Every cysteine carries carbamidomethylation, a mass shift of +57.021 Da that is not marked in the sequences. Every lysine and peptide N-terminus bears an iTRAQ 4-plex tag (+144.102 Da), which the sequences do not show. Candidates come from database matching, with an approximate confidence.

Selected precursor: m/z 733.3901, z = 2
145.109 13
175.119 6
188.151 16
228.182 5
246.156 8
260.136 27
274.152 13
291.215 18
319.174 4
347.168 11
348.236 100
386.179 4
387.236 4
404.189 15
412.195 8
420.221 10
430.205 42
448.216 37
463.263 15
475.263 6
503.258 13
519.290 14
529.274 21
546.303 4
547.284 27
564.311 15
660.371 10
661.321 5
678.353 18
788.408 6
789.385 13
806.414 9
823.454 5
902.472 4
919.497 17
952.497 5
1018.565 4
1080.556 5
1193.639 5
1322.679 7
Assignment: DSTVLQNTDGK, secure
PTMs: only the fixed ones
Calculated monoisotopic mass: 1464.7664 Da
Error: -0.5 ppm
Cleavages seen: 10 of 10
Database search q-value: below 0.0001
Residues whose order the peaks leave open: none
Fragment matches:
145.109 13 tag ion
175.119 6 ?
188.151 16 ?
228.182 5 ?
246.156 8 ?
260.136 27 b1
274.152 13 ?
291.215 18 y1
319.174 4 a2
347.168 11 b2
348.236 100 y2
386.179 4 ?
387.236 4 ?
404.189 15 ?
412.195 8 ?
420.221 10 a3
430.205 42 b3-H2O
448.216 37 b3
463.263 15 y3
475.263 6 ?
503.258 13 ?
519.290 14 a4
529.274 21 b4-H2O
546.303 4 y4-H2O
547.284 27 b4
564.311 15 y4
660.371 10 b5
661.321 5 y5-NH3
678.353 18 y5
788.408 6 y6-H2O
789.385 13 y6-NH3
806.414 9 y6
823.454 5 ?
902.472 4 b7
919.497 17 y7
952.497 5 ?
1018.565 4 y8
1080.556 5 ?
1193.639 5 ?
1322.679 7 ?

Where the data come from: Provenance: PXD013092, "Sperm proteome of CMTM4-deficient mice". Sampled organism(s): Mus musculus. The protein sample was treated with trypsin for digestion. The peptides were measured on Q Exactive.